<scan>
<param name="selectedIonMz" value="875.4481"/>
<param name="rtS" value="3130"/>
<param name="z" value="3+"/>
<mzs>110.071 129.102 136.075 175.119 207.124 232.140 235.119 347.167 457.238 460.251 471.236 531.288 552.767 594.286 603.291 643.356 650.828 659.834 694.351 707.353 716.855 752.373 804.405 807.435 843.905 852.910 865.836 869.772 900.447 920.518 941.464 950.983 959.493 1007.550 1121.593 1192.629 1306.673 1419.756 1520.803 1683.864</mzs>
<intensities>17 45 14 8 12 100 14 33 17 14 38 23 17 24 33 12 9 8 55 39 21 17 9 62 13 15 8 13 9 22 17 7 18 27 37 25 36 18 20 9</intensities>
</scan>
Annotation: 110.071: imm. H; 136.075: imm. Y; 175.119: y1; 207.124: PH-CO internal; 232.140: y2; 235.119: PH internal; 347.167: y3; 460.251: y4; 471.236: b8²⁺; 531.288: y5; 552.767: b9²⁺; 594.286: b10-H2O²⁺; 603.291: b10²⁺; 643.356: b6-CH4SO; 650.828: b11-H2O²⁺; 659.834: b11²⁺; 694.351: y6; 707.353: b6; 716.855: b12²⁺; 752.373: b13²⁺; 804.405: b7; 807.435: y7; 843.905: b15-H2O²⁺; 852.910: b15²⁺; 869.772: precursor-NH3³⁺; 900.447: b16-H2O²⁺; 920.518: y8; 941.464: b8; 950.983: y17-NH3²⁺; 959.493: y17²⁺; 1007.550: y9; 1121.593: y10; 1192.629: y11; 1306.673: y12; 1419.756: y13; 1520.803: y14; 1683.864: y15
Rank 1: KNAM(+15.99)FVPHYTLNANSIIYALN(+0.98)GR (confidence 99%)
Calculated mass: 2623.3217 Da
Explained intensity: 92%
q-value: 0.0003
From protein: Glycinin G2 (GY2, P04405)
Location: 356-378
Observed mass: 2623.322 Da
Order not shown by the fragments: K1-V6

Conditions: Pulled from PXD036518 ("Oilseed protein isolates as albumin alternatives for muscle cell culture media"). Conditions of this sample: organism: Glycine max; material: soybean protein isolate; extract: alkaline extraction, acid precipitation, soluble at pH 7.2, ultrafiltration 3 kDa. Proteolysis was carried out with trypsin. Measured on Orbitrap Exploris 480 (HCD).